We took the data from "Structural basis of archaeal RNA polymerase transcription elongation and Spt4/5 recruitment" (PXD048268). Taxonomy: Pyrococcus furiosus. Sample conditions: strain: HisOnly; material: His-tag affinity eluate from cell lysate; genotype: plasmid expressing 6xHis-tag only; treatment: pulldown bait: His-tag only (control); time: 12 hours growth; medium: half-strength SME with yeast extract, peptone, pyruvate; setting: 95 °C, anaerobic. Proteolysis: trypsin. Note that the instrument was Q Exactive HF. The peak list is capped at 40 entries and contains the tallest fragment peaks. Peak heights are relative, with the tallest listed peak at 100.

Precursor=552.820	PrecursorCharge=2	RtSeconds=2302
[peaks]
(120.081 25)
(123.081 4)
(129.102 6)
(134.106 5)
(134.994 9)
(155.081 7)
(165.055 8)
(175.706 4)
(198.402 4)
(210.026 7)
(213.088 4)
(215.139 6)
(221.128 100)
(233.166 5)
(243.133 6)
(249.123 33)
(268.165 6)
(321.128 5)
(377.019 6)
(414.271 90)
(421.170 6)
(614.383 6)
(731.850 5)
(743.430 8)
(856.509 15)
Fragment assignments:
y4	414.271
y6	614.383
y7	743.430
y8	856.509
b2	249.123
y1-H2O	129.102
a2	221.128
PG internal	155.081
LE-CO internal	215.139
LE internal	243.133
PGL internal	268.165
immonium F	120.081
Ranking:
- TFLETVPGLK [0.90]
Mods: none
Elemental formula: C52H85N11O15
Monoisotopic mass: 1103.6227 Da
Matched intensity: 81%
Bonds covered: 4 of 9
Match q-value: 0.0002
From protein: Sulfide dehydrogenase subunit alpha (sudA, Q8U195)
Position in protein: 410-419
Order not fixed by the main ion series: T1-F2, T5-V6, P7-K10